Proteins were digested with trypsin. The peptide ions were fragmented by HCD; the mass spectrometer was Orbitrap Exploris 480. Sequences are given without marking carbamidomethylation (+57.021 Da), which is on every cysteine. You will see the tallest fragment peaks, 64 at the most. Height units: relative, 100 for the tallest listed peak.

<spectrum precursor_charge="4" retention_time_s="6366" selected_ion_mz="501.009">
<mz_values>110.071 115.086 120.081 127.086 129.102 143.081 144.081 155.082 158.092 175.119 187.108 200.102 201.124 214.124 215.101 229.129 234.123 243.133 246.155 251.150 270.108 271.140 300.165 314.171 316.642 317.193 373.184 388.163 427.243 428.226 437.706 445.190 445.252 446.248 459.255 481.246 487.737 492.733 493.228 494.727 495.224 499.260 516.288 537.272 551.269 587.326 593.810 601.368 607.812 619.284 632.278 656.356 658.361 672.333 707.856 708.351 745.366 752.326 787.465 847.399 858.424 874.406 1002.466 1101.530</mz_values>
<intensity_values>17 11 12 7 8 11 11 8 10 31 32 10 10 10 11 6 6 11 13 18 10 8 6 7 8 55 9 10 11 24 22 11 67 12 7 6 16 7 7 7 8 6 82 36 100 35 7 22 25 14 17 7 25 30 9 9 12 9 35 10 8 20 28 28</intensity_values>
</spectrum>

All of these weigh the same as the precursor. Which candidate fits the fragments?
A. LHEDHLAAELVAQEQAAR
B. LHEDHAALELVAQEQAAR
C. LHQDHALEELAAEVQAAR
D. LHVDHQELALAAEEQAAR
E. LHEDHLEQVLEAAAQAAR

E, sequence LHEDHLEQVLEAAAQAAR. Ion matches (b and y): 10 for A, 8 for B, 6 for C, 6 for D and 21 for E.

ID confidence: confident, 99%
Peaks accounted for:
110.071 H immonium
115.086 internal-AA-CO
143.081 internal-AA
158.092 y1-NH3
175.119 y1
200.102 internal-AQ
229.129 y2-NH3
243.133 internal-LE
246.155 y2
251.150 b2
271.140 internal-AAQ
300.165 y3-NH3
314.171 internal-LEA
316.642 b5++
317.193 y3
373.184 b6++
427.243 y4-H2O
428.226 y4-NH3
437.706 b7++
445.252 y4
492.733 b8-H2O++
495.224 b4
499.260 y5-NH3
516.288 y5
551.269 b9++
587.326 y6
607.812 b10++
632.278 b5
658.361 y7
672.333 b11++
707.856 b12++
745.366 b6
874.406 b7
1002.466 b8
1101.530 b9